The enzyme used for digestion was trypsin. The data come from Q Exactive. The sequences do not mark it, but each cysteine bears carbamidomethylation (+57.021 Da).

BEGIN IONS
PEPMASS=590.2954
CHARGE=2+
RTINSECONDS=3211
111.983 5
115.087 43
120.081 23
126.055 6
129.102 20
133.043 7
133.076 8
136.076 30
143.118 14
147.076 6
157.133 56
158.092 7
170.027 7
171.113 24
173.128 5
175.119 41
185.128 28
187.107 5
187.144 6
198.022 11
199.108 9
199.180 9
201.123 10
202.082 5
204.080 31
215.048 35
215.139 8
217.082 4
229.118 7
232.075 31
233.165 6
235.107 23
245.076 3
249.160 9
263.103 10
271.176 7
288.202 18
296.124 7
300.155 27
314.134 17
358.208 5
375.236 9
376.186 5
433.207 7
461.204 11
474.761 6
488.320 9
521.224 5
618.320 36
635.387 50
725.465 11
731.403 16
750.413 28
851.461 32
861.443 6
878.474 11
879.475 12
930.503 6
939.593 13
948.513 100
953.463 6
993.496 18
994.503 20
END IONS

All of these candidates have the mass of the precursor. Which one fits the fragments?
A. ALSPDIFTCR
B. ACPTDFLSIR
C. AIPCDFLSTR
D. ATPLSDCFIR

Answer: B

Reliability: almost certain, 99%
Ion assignments: 120.081 -> imm F; 133.043 -> imm C(cam); 158.092 -> y1-17; 175.119 -> y1; 204.080 -> a2; 232.075 -> b2; 271.176 -> y2-17; 288.202 -> y2; 296.124 -> internal-PTD-18; 314.134 -> internal-PTD; 358.208 -> y3-17; 375.236 -> y3; 376.186 -> internal-DFL; 461.204 -> internal-PTDF; 474.761 -> y8^2; 488.320 -> y4; 635.387 -> y5; 750.413 -> y6; 851.461 -> y7; 930.503 -> y8-18; 948.513 -> y8